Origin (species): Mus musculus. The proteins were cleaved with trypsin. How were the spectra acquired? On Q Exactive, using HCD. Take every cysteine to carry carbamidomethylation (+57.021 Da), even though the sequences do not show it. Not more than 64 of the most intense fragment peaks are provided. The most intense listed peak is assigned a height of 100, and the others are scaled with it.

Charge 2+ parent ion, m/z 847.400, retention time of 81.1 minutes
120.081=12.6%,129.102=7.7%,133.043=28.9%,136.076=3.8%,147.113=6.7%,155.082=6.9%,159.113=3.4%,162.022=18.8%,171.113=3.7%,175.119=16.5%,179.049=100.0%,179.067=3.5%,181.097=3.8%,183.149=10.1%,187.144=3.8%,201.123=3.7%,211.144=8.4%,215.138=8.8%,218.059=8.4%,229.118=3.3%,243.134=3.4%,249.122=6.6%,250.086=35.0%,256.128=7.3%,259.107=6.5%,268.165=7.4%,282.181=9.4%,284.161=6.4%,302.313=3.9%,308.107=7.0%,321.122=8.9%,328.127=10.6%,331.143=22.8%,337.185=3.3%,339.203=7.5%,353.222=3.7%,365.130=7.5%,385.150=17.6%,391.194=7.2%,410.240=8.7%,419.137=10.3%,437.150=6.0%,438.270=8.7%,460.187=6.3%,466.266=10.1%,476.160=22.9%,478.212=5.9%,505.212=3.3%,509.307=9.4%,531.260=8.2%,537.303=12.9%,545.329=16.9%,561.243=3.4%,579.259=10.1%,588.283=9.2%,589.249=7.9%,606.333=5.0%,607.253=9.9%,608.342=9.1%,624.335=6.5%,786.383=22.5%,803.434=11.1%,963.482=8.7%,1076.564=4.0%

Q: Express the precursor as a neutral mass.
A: In daltons, 1692.785, from (m/z − 1.00728) × 2.

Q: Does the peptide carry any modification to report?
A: No modification to report.

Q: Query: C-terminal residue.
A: Cysteine, written C.

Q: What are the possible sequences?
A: EFCGLITSPTGPLAAC - 99%

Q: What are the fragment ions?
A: 179.049 [y1] | 250.086 [y2] | 321.122 [y3] | 531.260 [y5] | 588.283 [y6] | 786.383 [y8] | 437.150 [b3] | 607.253 [b5] | 259.107 [b2-H2O] | 419.137 [b3-H2O] | 476.160 [b4-H2O] | 589.249 [b5-H2O] | 249.122 [a2] | 579.259 [a5] | 256.128 [internal PTG] | 268.165 [internal GPL] | 282.181 [internal PLA] | 331.143 [internal CGL] | 339.203 [internal GPLA] | 365.130 [internal FCG] | 466.266 [internal PTGPL] | 478.212 [internal FCGL] | 537.303 [internal PTGPLA] | 120.081 [immonium F] | 133.043 [immonium C(cam)]

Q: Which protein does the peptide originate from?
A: Mucin-2 (Fcgbpl1, E9PVG8), residues 1038 to 1053.

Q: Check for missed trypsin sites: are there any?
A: It has none.